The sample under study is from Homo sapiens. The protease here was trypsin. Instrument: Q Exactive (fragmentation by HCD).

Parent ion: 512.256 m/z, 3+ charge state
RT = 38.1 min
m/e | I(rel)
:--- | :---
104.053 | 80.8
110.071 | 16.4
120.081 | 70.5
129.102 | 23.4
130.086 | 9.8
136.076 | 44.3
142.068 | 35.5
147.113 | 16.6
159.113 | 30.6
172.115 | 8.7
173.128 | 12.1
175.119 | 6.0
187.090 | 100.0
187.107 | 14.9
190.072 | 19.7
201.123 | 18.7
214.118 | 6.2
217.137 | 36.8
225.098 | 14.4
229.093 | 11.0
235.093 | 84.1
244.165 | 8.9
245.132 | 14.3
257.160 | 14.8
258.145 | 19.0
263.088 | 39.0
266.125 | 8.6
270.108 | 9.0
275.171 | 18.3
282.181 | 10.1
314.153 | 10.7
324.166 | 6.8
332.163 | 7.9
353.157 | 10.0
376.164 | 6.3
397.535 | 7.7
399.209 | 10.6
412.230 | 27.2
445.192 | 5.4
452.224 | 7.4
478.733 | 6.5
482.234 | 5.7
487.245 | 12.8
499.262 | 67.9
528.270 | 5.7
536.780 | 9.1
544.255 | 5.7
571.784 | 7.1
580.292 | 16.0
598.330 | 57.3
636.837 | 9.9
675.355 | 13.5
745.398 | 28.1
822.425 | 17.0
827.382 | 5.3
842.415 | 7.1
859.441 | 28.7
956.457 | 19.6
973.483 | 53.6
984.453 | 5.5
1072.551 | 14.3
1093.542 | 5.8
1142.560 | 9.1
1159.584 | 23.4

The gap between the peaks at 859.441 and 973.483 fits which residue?
The two peaks differ by 114.042; this matches asparagine (N), residue mass 114.043.

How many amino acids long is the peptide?
It has 13 residues.

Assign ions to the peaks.
y1 +K (147.113), y2 +Q (275.171), y3 +H (412.230), y4 +S (499.262), y5 +V (598.330), y6 +F (745.398), y7 +N (859.441), y8 +N (973.483), y8²⁺ (487.245), y9 +V (1072.551), y9²⁺ (536.780), y10 +S (1159.584), y10²⁺ (580.292), y11²⁺ +L (636.837), b2 +MM (263.088), y1-H2O (129.102), y1-NH3 (130.086), y2-H2O (257.160), y2-NH3 (258.145), y4-NH3 (482.234), y7-NH3 (842.415), y8-NH3 (956.457), y8-NH3²⁺ (478.733), y9-NH3²⁺ (528.270), y10-NH3 (1142.560), y10-NH3²⁺ (571.784), b4-H2O (445.192), a2 (235.093), internal-SV-CO (159.113), internal-LS-CO (173.128), internal-SV (187.107), internal-LS (201.123), internal-VN (214.118), internal-ML-CO (217.137), internal-SH (225.098), internal-NN (229.093), internal-ML (245.132), internal-HQ (266.125), internal-MLS-H2O (314.153), internal-VSH (324.166), internal-MLS (332.163), internal-SHQ (353.157), internal-NNF (376.164), internal-VSHQ (452.224), imm M (104.053), imm H (110.071), imm F (120.081)

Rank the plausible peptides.
MMLSVNNFVSHQK (confidence 99%)

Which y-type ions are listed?
y1, y2, y3, y4, y5, y6, y7, y8, y9, y10 and y11.

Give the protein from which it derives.
Nebulin-related-anchoring protein (NRAP, Q86VF7), residues 38 to 50.